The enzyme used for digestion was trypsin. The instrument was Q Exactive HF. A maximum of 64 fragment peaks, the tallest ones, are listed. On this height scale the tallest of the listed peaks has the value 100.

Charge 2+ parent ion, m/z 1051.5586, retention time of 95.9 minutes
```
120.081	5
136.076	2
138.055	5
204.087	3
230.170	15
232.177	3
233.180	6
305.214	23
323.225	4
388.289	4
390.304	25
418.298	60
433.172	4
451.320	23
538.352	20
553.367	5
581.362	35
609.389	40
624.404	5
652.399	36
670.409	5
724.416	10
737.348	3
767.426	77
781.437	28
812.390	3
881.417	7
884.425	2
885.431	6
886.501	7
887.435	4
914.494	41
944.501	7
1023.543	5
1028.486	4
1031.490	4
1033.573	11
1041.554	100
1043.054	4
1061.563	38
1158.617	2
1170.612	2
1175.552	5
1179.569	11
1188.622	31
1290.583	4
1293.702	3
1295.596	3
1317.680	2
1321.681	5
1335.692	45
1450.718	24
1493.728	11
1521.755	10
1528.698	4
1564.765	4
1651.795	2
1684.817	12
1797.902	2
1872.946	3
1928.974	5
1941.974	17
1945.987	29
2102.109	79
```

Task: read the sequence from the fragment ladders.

The precursor at m/z 1051.5586, charge 2+, has a neutral mass of 2101.103 Da.

In the y series, reading runs from the C-terminus and begins at water plus a proton (19.018):
y1 451.320: +432.302 = K(+304.21)
y2 538.352: +87.032 = S
y3 609.389: +71.037 = A
y4 724.416: +115.027 = D
y5 781.437: +57.021 = G
y6 944.501: +163.064 = Y
y7 1041.554: +97.053 = P
y8 1188.622: +147.068 = F
y9 1335.692: +147.070 = F
y10 1450.718: +115.026 = maybe D
y11 1521.755: +71.037 = A
y12 1684.817: +163.062 = Y
Difference between MH+ and the last y ion: 417.29 = L/I with the terminal +304.21

b ions in order from the N-terminus, measured from a proton (1.007):
b1 418.298: +417.291 = L/I with the terminal +304.21
b2 581.362: +163.064 = Y
b3 652.399: +71.037 = A
b4 767.426: +115.027 = maybe D
b5 914.494: +147.068 = F
b6 1061.563: +147.069 = F
b7 1158.617: +97.054 = P
b8 1321.681: +163.064 = Y
b10 1493.728: +172.047 = a gap that may be D + G (this step gives no order)
b11 1564.765: +71.037 = A
b12 1651.795: +87.030 = S
Gap between the last b ion and the whole peptide (MH+, less water): 432.30 = K(+304.21)

Sequence with mass gaps: [TMTpro]-LYA[115.027]FFPYGDASK[TMTpro]. L is written for L/I.

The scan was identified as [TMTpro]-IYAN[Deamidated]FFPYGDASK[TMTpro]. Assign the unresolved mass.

Gap 115.027 -> N[Deamidated] (115.027)
Total: 2101.102 Da calculated, 2101.103 Da from the precursor.

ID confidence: very strong
Explained peaks: {"y7": 1041.554, "precursor": 2102.109, "b4": 767.426, "b1": 418.298, "y9": 1335.692, "b5": 914.494, "y3": 609.389, "b6": 1061.563, "b3": 652.399, "b2": 581.362, "y8": 1188.622, "y5": 781.437, "a1": 390.304, "y10": 1450.718, "y1": 451.320, "tag ion": 305.214, "y2": 538.352, "y12": 1684.817, "a6": 1033.573, "b10": 1493.728, "y11": 1521.755, "y4": 724.416, "a5": 886.501, "y6": 944.501, "b8": 1321.681, "a3": 624.404, "y7-H2O": 1023.543, "Imm-F": 120.081, "a2": 553.367, "PYGD internal": 433.172, "precursor-NH3^2": 1043.054, "b11": 1564.765, "y8-H2O": 1170.612, "Imm-Y": 136.076, "b12": 1651.795, "b7": 1158.617, "y9-H2O": 1317.680}